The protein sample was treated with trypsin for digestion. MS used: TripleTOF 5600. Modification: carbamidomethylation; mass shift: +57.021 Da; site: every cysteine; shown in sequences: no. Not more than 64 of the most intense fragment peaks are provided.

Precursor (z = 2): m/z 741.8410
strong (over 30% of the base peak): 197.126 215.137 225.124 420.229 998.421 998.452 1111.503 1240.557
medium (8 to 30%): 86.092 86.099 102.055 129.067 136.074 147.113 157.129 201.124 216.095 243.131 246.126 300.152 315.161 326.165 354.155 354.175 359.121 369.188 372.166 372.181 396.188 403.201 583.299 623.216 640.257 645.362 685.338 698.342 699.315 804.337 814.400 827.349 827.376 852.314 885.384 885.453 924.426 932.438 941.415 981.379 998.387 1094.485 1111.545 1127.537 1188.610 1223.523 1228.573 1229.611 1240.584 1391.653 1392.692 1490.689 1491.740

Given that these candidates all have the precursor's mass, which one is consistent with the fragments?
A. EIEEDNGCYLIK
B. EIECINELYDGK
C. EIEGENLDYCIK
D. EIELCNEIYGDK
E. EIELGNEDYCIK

The answer is EIELGNEDYCIK, option E. For the b and y ions, the match counts are 5 for A, 5 for B, 7 for C, 6 for D and 10 for E.

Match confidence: very strong
Fragment matches: 86.099 L/I immonium, 102.055 a1, 136.074 Y immonium, 147.113 y1, 215.137 a2, 225.124 b2-18, 243.131 b2, 359.121 internal-NED, 372.181 b3, 403.201 y3-17, 420.229 y3, 583.299 y4, 827.349 y6, 941.415 y7, 981.379 y8-17, 998.421 y8, 1094.485 y9-17, 1111.503 y9, 1223.523 y10-17, 1240.557 y10